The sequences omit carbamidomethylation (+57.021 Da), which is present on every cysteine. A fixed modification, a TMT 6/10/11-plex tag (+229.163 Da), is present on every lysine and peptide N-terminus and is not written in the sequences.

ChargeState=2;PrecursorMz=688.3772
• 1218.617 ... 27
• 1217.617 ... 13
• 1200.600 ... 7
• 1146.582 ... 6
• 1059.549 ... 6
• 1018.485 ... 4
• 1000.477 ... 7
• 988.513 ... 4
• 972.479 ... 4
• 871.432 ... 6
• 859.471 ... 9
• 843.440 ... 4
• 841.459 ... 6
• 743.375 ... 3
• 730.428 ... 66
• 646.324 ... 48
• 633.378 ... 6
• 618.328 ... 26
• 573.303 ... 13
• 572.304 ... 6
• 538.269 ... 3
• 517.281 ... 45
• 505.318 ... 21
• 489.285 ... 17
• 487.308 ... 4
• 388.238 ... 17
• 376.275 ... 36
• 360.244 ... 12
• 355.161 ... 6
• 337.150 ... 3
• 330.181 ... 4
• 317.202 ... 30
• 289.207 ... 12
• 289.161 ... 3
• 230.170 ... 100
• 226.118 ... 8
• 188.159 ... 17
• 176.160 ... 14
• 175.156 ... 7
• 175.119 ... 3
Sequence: SAEEPQEK [confident, 99%]
Chemical formula: C53[13C]8H100N12[15N]2O21
Calculated monoisotopic mass: 1374.7397 Da
Mass error: +0.1 ppm
Matched intensity: 80%
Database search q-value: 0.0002
Protein match: Nuclear autoantigenic sperm protein (NASP, P49321)
Taxon: Homo sapiens
Neutral mass: 1374.740 Da
Stretches of unproven order: none
Fragment assignments:
| m/z | ion |
|---|---|
| 376.28 | y_1 |
| 505.32 | y_2 |
| 633.38 | y_3 |
| 730.43 | y_4 |
| 859.47 | y_5 |
| 988.51 | y_6 |
| 1059.55 | y_7 |
| 317.20 | b_1 |
| 388.24 | b_2 |
| 517.28 | b_3 |
| 646.32 | b_4 |
| 743.38 | b_5 |
| 871.43 | b_6 |
| 1000.48 | b_7 |
| 487.31 | y_2-H2O |
| 841.46 | y_5-H2O |
| 289.21 | a_1 |
| 360.24 | a_2 |
| 489.29 | a_3 |
| 618.33 | a_4 |
| 843.44 | a_6 |
| 972.48 | a_7 |
| 226.12 | int PQ |
| 337.15 | int EPQ-H2O |
| 355.16 | int EPQ |
| 230.17 | intact tag |

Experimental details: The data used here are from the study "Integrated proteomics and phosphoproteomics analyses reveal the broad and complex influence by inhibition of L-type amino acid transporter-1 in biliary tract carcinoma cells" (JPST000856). Derived from Homo sapiens. The sample: strain: KKU-213; material: biliary tract cancer cells; extract: whole proteome. Digestion enzyme: trypsin. The data come from Q Exactive.